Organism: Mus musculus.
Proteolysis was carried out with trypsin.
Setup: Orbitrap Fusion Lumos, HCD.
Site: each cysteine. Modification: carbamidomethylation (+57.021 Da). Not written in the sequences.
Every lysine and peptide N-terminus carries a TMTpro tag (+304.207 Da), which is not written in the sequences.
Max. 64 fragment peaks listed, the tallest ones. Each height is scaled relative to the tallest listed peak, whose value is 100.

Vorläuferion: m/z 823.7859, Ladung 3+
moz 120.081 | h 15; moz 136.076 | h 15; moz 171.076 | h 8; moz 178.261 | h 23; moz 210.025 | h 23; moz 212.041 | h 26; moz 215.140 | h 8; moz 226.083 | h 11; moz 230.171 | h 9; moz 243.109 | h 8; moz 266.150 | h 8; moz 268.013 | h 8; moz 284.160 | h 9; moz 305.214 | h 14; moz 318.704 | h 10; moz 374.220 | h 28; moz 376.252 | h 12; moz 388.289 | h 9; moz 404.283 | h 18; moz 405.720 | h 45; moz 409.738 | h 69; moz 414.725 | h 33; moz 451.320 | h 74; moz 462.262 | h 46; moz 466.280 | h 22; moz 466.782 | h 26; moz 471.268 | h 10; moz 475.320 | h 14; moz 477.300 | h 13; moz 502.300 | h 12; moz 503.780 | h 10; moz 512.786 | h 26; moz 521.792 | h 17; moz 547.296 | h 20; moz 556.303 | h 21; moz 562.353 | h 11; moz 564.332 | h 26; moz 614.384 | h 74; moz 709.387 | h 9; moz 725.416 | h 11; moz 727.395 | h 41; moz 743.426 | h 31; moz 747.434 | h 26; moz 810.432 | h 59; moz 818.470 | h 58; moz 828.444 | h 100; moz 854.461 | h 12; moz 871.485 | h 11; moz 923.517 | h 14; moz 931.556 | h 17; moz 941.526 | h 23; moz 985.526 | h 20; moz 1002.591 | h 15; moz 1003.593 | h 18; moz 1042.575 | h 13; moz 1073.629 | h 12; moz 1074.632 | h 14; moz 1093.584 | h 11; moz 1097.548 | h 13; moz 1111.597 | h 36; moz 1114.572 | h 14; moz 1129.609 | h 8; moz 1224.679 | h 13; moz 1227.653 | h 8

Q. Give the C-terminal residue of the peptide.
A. The residue is lysine (K).

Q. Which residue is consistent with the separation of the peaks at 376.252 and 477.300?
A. The residue matching the gap of 101.048 is threonine (T), residue mass 101.048.

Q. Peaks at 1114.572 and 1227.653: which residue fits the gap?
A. Observed 113.081, residue mass 113.084, matched to leucine or isoleucine (L/I).

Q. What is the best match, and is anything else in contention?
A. ATSYTITSLIENQEYK - 99%

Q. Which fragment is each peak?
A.
mz,ion
451.32,y1
614.38,y2
743.43,y3
871.49,y4
985.53,y5
1114.57,y6
1227.65,y7
376.25,b1
477.30,b2
564.33,b3
727.40,b4
828.44,b5
941.53,b6
1042.58,b7
1129.61,b8
725.42,y3-H2O
854.46,y4-NH3
1097.55,y6-NH3
709.39,b4-H2O
810.43,b5-H2O
923.52,b6-H2O
1111.60,b8-H2O
1224.68,b9-H2O
215.14,int TI
243.11,int NQ
136.08,imm(Y)
305.21,intact tag

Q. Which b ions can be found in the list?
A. b1, b2, b3, b4, b5, b6, b7 and b8.

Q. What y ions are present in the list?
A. y1, y2, y3, y4, y5, y6 and y7.

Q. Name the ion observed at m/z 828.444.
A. m/z: 828.444 | Ion: b5 | Description: the first 5 residues (ATSYT), charge 1+

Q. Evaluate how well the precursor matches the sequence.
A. The computed m/z is 823.7838; the error is therefore +2.6 ppm.